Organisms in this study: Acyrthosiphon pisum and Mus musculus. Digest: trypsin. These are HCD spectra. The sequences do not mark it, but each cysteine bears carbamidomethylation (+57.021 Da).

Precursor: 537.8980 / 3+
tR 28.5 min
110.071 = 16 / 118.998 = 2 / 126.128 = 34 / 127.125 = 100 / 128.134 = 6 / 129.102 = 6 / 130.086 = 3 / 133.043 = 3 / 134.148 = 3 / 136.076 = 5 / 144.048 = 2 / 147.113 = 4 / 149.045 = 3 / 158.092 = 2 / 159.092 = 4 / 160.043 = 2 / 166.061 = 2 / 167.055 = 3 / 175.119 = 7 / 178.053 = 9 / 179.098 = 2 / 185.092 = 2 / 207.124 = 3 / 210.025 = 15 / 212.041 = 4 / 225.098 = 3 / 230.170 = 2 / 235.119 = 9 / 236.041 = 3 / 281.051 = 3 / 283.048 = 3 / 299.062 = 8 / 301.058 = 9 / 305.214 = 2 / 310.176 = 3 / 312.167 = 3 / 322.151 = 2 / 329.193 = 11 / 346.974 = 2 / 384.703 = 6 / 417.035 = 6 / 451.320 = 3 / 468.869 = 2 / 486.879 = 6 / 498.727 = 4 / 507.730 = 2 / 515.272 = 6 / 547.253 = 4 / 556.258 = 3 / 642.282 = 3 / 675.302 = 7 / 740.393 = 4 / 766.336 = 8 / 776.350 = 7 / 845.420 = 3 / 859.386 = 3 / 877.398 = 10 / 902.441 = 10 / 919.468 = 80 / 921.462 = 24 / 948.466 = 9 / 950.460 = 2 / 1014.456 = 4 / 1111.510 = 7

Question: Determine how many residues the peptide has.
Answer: 13 amino acid residues.

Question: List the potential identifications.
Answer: M[Oxidation]ESHPHTTCWPGR
Conf.: very high

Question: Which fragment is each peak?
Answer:
imm H	110.071
y3	329.193
y7	877.398
y1	175.119
y5	675.302
y6	776.350
y9	1111.510
y4	515.272
imm W	159.092
y9-18^2+	547.253
y8	1014.456
y8-18^2+	498.727
y3-17	312.167
imm C(cam)	133.043
y9^2+	556.258
y7-18	859.386
y1-17	158.092
y8^2+	507.730

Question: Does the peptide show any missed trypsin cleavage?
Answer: No site was missed.

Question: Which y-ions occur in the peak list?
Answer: y1, y3, y4, y5, y6, y7, y8 and y9.

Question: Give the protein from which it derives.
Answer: Citron Rho-interacting kinase (Cit, P49025, Mus musculus), residues 1553 to 1565.

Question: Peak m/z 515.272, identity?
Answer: m/z 515.272 corresponds to y4, i.e. the last 4 residues (WPGR), charge 1+.